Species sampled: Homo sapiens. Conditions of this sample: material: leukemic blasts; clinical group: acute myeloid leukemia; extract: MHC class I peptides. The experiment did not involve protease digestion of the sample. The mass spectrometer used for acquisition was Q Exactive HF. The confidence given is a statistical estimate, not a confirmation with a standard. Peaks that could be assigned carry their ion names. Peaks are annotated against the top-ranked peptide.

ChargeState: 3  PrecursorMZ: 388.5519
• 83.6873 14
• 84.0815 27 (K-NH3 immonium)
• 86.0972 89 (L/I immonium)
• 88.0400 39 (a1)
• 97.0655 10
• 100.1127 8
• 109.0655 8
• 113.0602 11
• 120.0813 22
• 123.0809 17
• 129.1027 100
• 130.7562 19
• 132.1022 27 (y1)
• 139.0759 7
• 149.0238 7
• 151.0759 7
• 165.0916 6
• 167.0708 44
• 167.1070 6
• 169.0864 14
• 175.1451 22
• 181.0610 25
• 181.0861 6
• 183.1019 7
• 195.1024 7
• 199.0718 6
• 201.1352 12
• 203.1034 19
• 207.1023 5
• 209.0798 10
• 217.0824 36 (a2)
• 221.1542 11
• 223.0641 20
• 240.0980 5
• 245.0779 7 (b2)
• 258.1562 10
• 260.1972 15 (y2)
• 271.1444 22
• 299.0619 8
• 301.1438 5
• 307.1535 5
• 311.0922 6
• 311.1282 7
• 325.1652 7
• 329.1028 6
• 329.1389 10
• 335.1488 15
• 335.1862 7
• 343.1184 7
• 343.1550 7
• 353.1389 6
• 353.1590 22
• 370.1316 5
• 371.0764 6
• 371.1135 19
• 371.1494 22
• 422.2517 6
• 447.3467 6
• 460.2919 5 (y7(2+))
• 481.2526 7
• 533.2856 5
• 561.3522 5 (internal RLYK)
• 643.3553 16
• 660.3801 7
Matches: {"DEQVRLYKL": "85%"}
Modifications: none
Monoisotopic mass: 1162.6346 Da
Share of listed intensity explained: 26%
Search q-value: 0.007
Stretches of unproven order: D1-E2, Q3-Y7